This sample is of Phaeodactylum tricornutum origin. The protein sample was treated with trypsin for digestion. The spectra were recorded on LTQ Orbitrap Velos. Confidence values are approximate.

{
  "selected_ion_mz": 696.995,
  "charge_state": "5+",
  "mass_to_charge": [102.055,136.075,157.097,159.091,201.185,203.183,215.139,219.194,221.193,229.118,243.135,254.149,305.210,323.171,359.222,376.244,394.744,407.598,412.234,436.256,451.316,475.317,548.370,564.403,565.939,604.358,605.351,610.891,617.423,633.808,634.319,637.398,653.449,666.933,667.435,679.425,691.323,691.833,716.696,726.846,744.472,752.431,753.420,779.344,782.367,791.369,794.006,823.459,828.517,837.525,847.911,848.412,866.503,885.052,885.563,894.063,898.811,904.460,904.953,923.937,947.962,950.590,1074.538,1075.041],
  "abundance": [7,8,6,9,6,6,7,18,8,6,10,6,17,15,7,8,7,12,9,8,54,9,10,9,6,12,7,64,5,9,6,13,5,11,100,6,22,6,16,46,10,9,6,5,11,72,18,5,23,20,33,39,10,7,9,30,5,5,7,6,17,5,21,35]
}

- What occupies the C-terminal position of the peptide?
  Lysine, K.

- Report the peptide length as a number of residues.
  Length: 24 residues.

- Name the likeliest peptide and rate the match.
  (+304.21)-AVELAK(+304.21)LPGVSLIEADFDDHDSVK(+304.21)
Confidence in the match: 0.99

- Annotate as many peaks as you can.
  y1 at 451.316 | y8 2+ at 633.808 | y9 2+ at 691.323 | y10 2+ at 726.846 | y11 2+ at 791.369 | y12 2+ at 847.911 | y13 2+ at 904.460 | y14 2+ at 947.962 | y17 2+ at 1074.538 | y17 3+ at 716.696 | b1 at 376.244 | b2 at 475.317 | b3 at 604.358 | b6 2+ at 610.891 | b7 2+ at 667.435 | b9 2+ at 744.472 | b10 2+ at 794.006 | b11 2+ at 837.525 | b12 2+ at 894.063 | y11-H2O 2+ at 782.367 | b11-H2O 2+ at 828.517 | b12-H2O 2+ at 885.052 | int(GV) at 157.097 | int(EL-CO) at 215.139 | int(VE) at 229.118 | int(EL) at 243.135 | int(PGV) at 254.149 | int(LAK(+304.21)) at 617.423 | imm(E) at 102.055 | cleaved tag at 305.210 | y12 2+ isotope at 848.412 | y17 2+ isotope at 1075.041

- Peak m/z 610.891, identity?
  m/z 610.891 is assigned as b6 2+, that is, the first 6 residues (AVELAK), charge 2+.

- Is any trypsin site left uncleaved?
  Uncut after K6; total 1.

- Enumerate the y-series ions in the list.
  y1, y8, y9, y10, y11, y12, y13, y14 and y17.